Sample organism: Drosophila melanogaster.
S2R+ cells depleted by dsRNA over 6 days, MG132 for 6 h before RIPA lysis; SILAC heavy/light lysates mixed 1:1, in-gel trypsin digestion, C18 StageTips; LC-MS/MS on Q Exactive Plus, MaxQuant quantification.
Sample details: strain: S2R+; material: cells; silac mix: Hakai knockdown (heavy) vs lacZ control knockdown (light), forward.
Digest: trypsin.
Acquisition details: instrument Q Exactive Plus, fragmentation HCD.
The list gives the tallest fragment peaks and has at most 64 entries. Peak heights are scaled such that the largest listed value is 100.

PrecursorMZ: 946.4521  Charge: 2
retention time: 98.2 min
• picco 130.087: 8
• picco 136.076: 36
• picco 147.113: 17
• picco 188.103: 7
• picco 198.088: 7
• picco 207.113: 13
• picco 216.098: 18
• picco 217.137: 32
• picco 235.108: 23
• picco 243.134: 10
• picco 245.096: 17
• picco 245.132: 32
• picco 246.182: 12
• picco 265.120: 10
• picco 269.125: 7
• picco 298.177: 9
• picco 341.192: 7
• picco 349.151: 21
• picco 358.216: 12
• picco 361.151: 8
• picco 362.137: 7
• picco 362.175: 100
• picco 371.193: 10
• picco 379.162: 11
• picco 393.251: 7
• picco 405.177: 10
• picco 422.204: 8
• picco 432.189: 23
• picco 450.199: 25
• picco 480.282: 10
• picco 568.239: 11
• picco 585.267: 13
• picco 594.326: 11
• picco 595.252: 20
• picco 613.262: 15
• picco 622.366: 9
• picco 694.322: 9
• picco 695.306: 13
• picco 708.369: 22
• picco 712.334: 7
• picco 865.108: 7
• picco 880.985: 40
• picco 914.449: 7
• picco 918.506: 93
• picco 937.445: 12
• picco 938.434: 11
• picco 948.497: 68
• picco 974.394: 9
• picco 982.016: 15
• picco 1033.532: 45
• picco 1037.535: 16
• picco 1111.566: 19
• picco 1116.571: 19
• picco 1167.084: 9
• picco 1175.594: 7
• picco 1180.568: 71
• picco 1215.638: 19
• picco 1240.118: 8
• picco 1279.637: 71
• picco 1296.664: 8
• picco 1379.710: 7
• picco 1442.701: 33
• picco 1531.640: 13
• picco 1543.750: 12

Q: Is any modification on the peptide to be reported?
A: Yes, report oxidation on M7.

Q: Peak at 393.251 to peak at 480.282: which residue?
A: The spacing of 87.031 matches serine (S), whose residue mass is 87.032.

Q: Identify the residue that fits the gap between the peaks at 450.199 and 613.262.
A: Measured gap 163.063 versus residue mass 163.063: a match to tyrosine (Y).

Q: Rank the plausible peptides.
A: YANTYVM[Oxidation]DPINNSFVK
Estimated probability: 99%

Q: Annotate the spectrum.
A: y8 (918.506), y10 (1180.568), y11 (1279.637), y9 (1033.532), imm(Y) (136.076), y12 (1442.701), b4 (450.199), b4-H2O (432.189), b2 (235.108), y6 (708.369), b3 (349.151), b5-H2O (595.252), y11-CH4SO (1215.638), y10-CH4SO (1116.571), internal-NT (216.098), y1 (147.113), b5 (613.262), a2 (207.113), b6-NH3 (695.306), a5 (585.267), y13 (1543.750), y2 (246.182), p-H2O(2+) (937.445), y5 (594.326), internal-NTY (379.162), internal-TY (265.120), y4 (480.282), b6-H2O (694.322), b8 (974.394), a4 (422.204), internal-NTY-H2O (361.151), y1-NH3 (130.087), p-CH4SO(2+) (914.449), internal-NT-H2O (198.088), y3 (393.251), b6 (712.334), internal-VM[Oxidation]D (362.137), internal-NT-CO (188.103)

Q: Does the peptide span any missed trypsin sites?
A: Missed sites: 0.

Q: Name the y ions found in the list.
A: y1, y2, y3, y4, y5, y6, y8, y9, y10, y11, y12 and y13.

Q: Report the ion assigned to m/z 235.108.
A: That's b2 at m/z 235.108, in other words the first 2 residues (YA), charge 1+.